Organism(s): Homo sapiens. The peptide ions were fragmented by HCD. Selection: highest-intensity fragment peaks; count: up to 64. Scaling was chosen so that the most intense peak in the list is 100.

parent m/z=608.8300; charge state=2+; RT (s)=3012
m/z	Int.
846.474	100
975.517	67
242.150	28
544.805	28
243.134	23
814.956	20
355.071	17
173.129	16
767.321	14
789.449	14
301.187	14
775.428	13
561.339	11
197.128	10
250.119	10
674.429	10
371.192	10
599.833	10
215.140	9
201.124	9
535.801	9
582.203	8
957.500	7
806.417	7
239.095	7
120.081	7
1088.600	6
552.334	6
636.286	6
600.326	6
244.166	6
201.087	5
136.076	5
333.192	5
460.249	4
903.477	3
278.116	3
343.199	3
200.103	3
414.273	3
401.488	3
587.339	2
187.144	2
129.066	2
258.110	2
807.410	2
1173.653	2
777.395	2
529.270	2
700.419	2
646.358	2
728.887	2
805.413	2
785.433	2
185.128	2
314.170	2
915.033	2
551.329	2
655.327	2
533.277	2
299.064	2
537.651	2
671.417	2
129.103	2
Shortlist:
1. GALEGDIFIGPK | tentative
2. GALEGDLFIGPK | tentative
Measured neutral mass: 1215.645 Da
What each peak is, assuming the first:
846.474,y8
975.517,y9
242.150,b3
544.805,y10(2+)
243.134,int(LE)
789.449,y7
301.187,y3
561.339,y5
674.429,y6
371.192,b4
599.833,precursor-18(2+)
215.140,int(LE-28)
535.801,y10-18(2+)
957.500,y9-18
120.081,F immonium
1088.600,y10
600.326,precursor-17(2+)
244.166,y2
343.199,a4
414.273,y4
129.066,b2
185.128,int(AL)
314.170,int(ALE)
129.103,y1-18